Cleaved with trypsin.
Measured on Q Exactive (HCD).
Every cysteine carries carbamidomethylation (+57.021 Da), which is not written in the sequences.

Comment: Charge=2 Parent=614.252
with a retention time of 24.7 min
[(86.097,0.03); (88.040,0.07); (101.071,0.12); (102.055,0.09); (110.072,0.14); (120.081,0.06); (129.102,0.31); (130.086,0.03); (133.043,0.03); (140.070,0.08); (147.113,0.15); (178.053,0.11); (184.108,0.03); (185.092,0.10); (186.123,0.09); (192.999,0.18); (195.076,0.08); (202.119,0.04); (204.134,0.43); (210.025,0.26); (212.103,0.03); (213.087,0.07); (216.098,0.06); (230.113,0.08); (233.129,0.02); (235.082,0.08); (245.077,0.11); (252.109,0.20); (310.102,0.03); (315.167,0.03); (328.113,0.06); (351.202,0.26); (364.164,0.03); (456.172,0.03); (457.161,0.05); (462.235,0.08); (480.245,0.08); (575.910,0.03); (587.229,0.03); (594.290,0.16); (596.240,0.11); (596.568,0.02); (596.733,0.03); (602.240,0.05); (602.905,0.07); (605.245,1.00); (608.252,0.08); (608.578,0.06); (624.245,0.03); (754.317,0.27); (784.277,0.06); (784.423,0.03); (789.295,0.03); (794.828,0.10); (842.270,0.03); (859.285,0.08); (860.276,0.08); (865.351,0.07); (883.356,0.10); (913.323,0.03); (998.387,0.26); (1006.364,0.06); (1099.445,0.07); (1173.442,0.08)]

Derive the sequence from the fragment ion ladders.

Precursor m/z 614.252 at 2+ works out to 1226.489 Da neutral mass.

y series, read from the C-terminus, beginning at water plus a proton (19.018):
y1 147.113: +128.095 = K
y2 204.134: +57.021 = G
y3 351.202: +147.068 = F
y4 480.245: +129.043 = E
y5 594.290: +114.045 = N
y6 754.317: +160.027 = C(+57.02)
y7 883.356: +129.039 = E
y8 998.387: +115.031 = D
Last y ion to whole peptide (MH+): 229.11 = a gap consistent with Q + T

What the steps support is {229.11}DECNEFGK; they leave the rest open.

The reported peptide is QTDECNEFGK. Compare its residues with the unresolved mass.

- QT: calculated 229.106, observed 229.11
The whole peptide comes to 1226.487 Da, against 1226.489 measured.

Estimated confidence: high
Assignments: imm D 88.040; a1 101.071; imm E 102.055; imm F 120.081; y1-18 129.102; y1-17 130.086; imm C(cam) 133.043; y1 147.113; y2-18 186.123; a2 202.119; y2 204.134; b2-18 212.103; b2-17 213.087; b2 230.113; int DE 245.077; b3-17 328.113; y3 351.202; b4-18 456.172; b4-17 457.161; y4-18 462.235; y4 480.245; y5 594.290; p-18^2+ 605.245; y6 754.317; b7-18 859.285; b7-17 860.276; y7-18 865.351; y7 883.356; y8 998.387; b8-18 1006.364